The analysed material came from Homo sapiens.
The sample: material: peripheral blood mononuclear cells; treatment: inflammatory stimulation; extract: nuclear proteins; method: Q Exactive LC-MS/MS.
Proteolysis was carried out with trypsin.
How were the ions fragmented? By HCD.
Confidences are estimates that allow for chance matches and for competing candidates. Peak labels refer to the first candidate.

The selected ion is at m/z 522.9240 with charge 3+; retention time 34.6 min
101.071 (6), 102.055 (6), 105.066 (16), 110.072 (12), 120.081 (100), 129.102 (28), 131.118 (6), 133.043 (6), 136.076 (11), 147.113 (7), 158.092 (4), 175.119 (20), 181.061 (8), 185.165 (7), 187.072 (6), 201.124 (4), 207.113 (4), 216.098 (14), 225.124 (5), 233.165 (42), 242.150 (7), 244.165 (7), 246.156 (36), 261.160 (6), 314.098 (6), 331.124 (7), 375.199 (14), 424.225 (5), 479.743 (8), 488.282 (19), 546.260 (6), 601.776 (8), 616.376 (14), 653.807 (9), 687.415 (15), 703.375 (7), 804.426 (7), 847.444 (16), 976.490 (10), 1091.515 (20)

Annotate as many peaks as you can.
y1 (175.119), y2 (246.156), y3 (375.199), y4 (488.282), y5 (616.376), y6 (687.415), y7 (847.444), y7++ (424.225), y8 (976.490), y9 (1091.515), y9++ (546.260), y11++ (653.807), b2 (261.160), y1-NH3 (158.092), y8-H2O++ (479.743), y10-NH3++ (601.776), a2 (233.165), internal-SQ (216.098), internal-SQD (331.124), imm. Q (101.071), imm. E (102.055), imm. F (120.081), imm. C(cam) (133.043)

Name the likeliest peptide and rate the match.
LFSQDEC(cam)AKIEAR [confident]

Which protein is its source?
RNA demethylase ALKBH5 (ALKBH5, Q6P6C2), residues 94 to 106.